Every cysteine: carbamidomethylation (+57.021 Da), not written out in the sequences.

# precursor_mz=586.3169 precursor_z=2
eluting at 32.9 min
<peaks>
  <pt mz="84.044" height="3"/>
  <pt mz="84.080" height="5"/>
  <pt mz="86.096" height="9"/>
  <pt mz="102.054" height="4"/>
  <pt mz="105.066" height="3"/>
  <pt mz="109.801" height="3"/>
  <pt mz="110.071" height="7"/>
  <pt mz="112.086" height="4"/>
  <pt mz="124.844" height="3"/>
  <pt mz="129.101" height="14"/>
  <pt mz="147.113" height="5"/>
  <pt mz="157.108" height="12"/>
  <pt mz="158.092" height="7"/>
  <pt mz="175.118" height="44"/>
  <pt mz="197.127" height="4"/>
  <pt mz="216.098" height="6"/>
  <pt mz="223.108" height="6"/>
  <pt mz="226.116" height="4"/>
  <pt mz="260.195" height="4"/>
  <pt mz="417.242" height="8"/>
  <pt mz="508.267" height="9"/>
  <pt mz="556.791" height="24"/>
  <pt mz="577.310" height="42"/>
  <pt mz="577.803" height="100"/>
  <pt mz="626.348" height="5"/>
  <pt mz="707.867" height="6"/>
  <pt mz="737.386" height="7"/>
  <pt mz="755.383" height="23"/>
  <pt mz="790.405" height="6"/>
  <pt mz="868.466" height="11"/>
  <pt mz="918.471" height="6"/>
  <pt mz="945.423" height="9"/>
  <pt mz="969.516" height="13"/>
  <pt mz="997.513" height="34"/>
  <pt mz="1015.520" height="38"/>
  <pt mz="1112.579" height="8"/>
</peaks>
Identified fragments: 175.118 (y1 +R) | 417.242 (y3 +LE) | 790.405 (y6 +IME) | 918.471 (y7 +Q) | 1015.520 (y8 +P) | 508.267 (y8++) | 626.348 (b5) | 755.383 (b6 +E) | 868.466 (b7 +L) | 997.513 (b8 +E) | 157.108 (y1-H2O) | 158.092 (y1-NH3) | 737.386 (b6-H2O) | 969.516 (a8) | 577.310 (precursor-H2O++) | 577.803 (precursor-NH3++) | 226.116 (internal-PQ) | 84.044 (immonium E-H2O) | 86.096 (immonium L/I) | 102.054 (immonium E) | 112.086 (immonium R-NH3)
Leading candidate: RPQIMELER
P(correct): 0.99
Mods: none
Molecular formula: C49H86N16O15S
Theoretical neutral mass: 1170.6179 Da
Matched intensity: 78%
Protein: RNA helicase (DDX17, S8EZK1)
Location: 243-251
Neutral mass: 1170.619 Da
Stretches of unproven order: I4-M5

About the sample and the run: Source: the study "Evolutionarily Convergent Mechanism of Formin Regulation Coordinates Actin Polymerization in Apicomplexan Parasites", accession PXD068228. Sample source (organism): Toxoplasma gondii ME49. Experimental condition: strain: ME49; extract: in-gel tryptic digest. Proteolytic enzyme: trypsin. Spectrometer: Orbitrap Eclipse.